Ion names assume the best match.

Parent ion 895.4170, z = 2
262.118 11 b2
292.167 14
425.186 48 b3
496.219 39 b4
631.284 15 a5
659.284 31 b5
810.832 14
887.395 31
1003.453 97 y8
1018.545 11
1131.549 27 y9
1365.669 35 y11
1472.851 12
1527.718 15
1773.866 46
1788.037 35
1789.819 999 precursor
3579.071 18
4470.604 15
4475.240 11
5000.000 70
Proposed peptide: NFYAYKPMENDELR - fairly confident
Formula: C80H116N20O25S; Monoisotopic mass: 1788.8141 Da; Error: +3.0 ppm; Share of listed intensity explained: 82%; Backbone bonds with an ion: 5 of 13; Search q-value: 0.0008; Residues the ladder does not order: N1-F2, P7-R14

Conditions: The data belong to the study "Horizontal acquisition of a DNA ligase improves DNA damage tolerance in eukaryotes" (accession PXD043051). The specimen is from Adineta vaga. Sample conditions: material: whole animal soluble protein extract. Protease used: trypsin. The instrument in this experiment was timsTOF Pro.